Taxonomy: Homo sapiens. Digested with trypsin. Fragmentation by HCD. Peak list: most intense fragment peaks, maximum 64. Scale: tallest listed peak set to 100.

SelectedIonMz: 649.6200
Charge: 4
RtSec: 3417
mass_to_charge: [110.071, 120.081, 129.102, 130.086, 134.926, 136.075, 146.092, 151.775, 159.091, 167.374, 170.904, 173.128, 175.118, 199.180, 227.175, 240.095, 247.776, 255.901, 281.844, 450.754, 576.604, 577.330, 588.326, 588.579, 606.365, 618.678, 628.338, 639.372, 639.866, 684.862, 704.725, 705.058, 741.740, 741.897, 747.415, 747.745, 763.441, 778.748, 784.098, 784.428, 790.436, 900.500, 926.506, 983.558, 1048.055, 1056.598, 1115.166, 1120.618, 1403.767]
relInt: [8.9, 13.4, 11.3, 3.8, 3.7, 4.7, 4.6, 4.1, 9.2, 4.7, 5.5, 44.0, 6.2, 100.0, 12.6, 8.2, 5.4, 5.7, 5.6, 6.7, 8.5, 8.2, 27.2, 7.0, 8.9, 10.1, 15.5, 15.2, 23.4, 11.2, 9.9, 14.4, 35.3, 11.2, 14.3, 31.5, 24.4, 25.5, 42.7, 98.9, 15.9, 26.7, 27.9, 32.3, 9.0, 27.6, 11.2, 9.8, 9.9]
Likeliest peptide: LIQQFLTLRPDQQLHIFNTLR with an M+1 precursor, 0.90
Mods: none
Calculated mass: 2593.4493 Da
Explained intensity: 39%
Neutral mass: 2594.451 Da (M+1 peak)
Residues whose order the peaks leave open: F5-L6, T7-L14, I16-L20
Peak identities: Imm-H (110.071); Imm-F (120.081); y1 (175.118); a2 (199.180); b2 (227.175); y7^2 (450.754); y17^3 (704.725); y17^3 isotope (705.058); y18^3 (747.415); y18^3 isotope (747.745); y6 (763.441); y7 (900.500); y15^2 (926.506); y17-NH3^2 (1048.055); y17^2 (1056.598); y18^2 (1120.618)